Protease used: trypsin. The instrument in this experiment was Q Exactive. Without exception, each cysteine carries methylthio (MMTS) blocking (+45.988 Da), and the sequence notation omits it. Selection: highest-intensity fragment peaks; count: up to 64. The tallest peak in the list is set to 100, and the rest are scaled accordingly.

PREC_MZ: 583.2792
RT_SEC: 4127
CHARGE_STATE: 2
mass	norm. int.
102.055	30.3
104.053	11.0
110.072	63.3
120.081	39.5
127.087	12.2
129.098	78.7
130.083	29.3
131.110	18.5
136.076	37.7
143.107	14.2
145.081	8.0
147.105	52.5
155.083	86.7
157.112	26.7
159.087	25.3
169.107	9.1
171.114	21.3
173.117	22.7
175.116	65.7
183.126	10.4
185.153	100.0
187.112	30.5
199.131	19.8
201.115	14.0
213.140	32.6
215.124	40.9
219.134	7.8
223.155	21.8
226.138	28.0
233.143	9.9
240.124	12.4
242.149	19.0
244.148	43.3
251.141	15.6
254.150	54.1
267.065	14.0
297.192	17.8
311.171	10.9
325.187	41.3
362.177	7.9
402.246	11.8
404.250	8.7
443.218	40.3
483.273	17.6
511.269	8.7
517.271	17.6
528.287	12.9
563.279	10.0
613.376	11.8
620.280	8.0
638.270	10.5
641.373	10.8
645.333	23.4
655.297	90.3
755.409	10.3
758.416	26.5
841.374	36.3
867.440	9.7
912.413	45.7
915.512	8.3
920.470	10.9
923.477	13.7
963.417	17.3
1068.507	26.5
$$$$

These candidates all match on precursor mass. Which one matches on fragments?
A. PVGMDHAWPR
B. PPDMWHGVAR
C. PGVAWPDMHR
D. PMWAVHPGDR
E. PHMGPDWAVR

C (PGVAWPDMHR). Looking at matched b and y ions, we get 4 for A, 3 for B, 10 for C, 2 for D and 2 for E.

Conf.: 99%
Identified fragments:
104.053 → immonium M
110.072 → immonium H
127.087 → a2
155.083 → b2
175.116 → y1
254.150 → b3
297.192 → a4
325.187 → b4
443.218 → y3
483.273 → a5
511.269 → b5
638.270 → y5-NH3
655.297 → y5
841.374 → y6
912.413 → y7
1068.507 → y9